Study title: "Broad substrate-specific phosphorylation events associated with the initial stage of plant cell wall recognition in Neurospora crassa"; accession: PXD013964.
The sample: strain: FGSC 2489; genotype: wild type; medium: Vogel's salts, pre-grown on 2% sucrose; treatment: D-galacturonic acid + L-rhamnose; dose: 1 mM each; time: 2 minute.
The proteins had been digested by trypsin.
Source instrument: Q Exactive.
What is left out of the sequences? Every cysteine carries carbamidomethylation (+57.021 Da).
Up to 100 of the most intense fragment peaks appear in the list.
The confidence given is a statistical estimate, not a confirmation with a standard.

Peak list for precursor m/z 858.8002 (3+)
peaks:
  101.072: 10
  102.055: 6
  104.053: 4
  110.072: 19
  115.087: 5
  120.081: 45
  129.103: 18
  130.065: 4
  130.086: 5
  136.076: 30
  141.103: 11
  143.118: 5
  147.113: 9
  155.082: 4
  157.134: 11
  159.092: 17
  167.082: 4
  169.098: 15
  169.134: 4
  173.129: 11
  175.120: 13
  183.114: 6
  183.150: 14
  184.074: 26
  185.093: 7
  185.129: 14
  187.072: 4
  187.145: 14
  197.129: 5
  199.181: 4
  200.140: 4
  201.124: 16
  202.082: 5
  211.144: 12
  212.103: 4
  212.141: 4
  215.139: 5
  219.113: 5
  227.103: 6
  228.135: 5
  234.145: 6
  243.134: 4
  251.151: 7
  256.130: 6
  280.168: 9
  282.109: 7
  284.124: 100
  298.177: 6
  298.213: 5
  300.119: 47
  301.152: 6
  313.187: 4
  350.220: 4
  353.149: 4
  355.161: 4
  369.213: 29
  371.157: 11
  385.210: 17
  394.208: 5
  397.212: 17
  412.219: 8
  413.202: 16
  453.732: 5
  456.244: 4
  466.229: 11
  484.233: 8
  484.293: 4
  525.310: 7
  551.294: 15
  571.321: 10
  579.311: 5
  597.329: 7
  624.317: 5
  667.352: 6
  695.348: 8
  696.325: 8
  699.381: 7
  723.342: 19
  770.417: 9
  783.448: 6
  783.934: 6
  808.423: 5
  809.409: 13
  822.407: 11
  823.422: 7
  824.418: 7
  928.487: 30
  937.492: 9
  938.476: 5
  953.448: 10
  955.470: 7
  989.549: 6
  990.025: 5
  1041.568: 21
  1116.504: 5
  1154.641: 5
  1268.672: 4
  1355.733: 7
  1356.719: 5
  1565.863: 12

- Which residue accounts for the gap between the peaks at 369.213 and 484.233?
  Gap of 115.020 observed, consistent with residue mass 115.027 for aspartate (D).

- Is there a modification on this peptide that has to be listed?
  Negative.

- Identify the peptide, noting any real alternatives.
  LSPADIPSDLPLSNLLASAQSHLSK
Conf.: near certain

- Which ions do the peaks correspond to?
    284.12 int(PAD)
  300.12 int(PSD)
  928.49 y9
  369.21 b4
  1041.57 y10
  110.07 imm H
  129.10 y1-H2O
  397.21 int(PADI)
  413.20 int(DIPS)
  201.12 b2
  1565.86 y15
  371.16 int(SPAD)
  173.13 a2
  466.23 b5-H2O
  571.32 y5
  101.07 imm Q
  770.42 y7
  147.11 y1
  280.17 b3-H2O
  484.23 b5
  412.22 int(PLSN)
  1355.73 y13
  597.33 b6
  282.11 int(PSD-H2O)
  699.38 y6
  989.55 y19^2
  234.15 y2
  783.45 y15^2
  298.18 b3
  183.11 b2-H2O
  256.13 int(SPA)
  130.09 y1-NH3
  579.31 b6-H2O
  298.21 int(LLA)
  1154.64 y11
  484.29 y4
  456.24 a5

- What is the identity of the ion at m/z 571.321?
  m/z 571.321, ion y5, the last 5 residues (SHLSK), charge 1+.

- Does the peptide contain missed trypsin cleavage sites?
  No, none.

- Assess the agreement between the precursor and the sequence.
  Using the theoretical m/z of 858.7973, one obtains an error of +3.4 ppm.